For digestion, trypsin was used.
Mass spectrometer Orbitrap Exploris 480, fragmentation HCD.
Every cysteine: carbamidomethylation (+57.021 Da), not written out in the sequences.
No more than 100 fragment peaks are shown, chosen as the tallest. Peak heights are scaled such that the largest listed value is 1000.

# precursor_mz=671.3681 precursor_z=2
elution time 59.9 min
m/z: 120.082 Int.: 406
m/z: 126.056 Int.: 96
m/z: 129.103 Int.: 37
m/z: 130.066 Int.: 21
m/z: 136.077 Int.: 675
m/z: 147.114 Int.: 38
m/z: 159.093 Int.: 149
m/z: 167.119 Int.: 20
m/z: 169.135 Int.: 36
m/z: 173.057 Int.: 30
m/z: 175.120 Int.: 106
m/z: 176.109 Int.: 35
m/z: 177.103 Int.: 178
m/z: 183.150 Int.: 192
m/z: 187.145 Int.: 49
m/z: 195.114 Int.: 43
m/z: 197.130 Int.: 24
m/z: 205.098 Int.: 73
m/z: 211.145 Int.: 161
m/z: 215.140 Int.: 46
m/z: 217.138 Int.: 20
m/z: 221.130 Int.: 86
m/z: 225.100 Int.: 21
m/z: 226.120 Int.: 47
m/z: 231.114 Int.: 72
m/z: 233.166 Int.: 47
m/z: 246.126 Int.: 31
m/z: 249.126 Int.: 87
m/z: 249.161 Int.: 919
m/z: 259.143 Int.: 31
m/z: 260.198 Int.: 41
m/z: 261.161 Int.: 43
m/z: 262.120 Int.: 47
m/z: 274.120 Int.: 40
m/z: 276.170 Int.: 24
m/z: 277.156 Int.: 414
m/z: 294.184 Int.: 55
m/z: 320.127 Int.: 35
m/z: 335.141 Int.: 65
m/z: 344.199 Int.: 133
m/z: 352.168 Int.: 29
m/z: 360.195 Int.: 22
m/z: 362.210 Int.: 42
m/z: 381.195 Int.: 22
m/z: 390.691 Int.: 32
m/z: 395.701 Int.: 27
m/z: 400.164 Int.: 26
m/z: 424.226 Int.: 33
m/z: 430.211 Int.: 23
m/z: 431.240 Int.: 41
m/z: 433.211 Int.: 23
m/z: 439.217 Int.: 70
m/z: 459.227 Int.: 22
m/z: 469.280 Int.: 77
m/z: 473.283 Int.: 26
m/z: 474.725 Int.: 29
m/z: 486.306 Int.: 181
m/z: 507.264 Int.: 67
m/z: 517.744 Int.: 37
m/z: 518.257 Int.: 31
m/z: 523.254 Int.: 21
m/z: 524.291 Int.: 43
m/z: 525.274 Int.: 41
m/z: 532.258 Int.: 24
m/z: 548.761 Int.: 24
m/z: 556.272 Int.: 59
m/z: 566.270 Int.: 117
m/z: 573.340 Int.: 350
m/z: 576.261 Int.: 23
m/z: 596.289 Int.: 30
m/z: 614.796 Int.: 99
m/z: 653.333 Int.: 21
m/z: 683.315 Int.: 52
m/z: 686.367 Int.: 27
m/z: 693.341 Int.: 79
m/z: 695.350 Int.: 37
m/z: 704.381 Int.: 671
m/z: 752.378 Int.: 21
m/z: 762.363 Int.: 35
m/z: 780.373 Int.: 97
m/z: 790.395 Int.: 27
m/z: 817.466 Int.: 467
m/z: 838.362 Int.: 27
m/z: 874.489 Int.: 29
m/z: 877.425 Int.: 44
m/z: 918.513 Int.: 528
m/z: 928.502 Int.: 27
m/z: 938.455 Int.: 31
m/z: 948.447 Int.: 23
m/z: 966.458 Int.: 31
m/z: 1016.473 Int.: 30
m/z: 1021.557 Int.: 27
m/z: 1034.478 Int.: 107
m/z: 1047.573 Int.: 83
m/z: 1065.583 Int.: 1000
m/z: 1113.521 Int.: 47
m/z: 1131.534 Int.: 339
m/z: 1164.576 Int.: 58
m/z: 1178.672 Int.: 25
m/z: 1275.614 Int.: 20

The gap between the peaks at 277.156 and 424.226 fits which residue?
It works out to 147.070, which fits phenylalanine (F) (residue mass 147.068).

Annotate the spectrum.
y1 = 175.120; y2 = 276.170; y4 = 486.306; y5 = 573.340; y6 = 704.381; y7 = 817.466; y8 = 918.513; y9 = 1065.583; y10 = 1178.672; b2 = 277.156; b3 = 424.226; b4 = 525.274; y4-17 = 469.280; y6-18 = 686.367; y9-18 = 1047.573; y9-18^2+ = 524.291; b2-18 = 259.143; b4-18 = 507.264; a2 = 249.161; internal-PL-28 = 183.150; internal-TL-28 = 187.145; internal-TL-18 = 197.130; internal-PL = 211.145; internal-TL = 215.140; internal-FT-28 = 221.130; internal-FT-18 = 231.114; internal-IF-28 = 233.166; internal-FT = 249.126; internal-IF = 261.161; internal-IFT-18 = 344.199; internal-IFT = 362.210; internal-TLMS = 433.211; imm F = 120.082; imm Y = 136.077

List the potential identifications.
YIFTLMSPLTR [0.99]

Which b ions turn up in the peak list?
b2, b3 and b4.